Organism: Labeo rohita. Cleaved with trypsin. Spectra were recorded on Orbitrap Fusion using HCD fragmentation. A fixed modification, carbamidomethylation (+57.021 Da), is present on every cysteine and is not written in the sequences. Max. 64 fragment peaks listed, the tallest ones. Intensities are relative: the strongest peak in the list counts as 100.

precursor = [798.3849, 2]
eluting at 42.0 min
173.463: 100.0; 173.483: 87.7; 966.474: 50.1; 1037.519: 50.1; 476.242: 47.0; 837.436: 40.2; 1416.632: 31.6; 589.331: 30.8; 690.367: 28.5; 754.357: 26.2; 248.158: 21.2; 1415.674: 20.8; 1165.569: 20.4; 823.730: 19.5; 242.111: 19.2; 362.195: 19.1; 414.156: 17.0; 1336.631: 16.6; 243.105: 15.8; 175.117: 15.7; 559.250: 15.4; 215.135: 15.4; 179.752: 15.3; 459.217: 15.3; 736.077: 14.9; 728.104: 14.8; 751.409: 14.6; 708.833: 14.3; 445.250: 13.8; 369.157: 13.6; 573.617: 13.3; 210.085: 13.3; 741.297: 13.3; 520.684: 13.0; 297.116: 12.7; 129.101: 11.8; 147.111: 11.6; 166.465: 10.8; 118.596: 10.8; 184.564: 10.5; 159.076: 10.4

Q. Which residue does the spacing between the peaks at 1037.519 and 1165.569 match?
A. The interval measures 128.050 and matches glutamine (Q), residue mass 128.059.

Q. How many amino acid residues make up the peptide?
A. 15 residues in total.

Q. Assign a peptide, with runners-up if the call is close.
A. GTTGNQAEFTINNTK (firm, 99%)

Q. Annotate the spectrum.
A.
129.101 y1-H2O
147.111 y1
159.076 b2
215.135 internal TI
242.111 b3-H2O
243.105 internal NQ
248.158 y2
362.195 y3
414.156 b5-NH3
459.217 y4-NH3
476.242 y4
559.250 b6
589.331 y5
690.367 y6
741.297 b8-H2O
837.436 y7
966.474 y8
1037.519 y9
1165.569 y10
1336.631 y12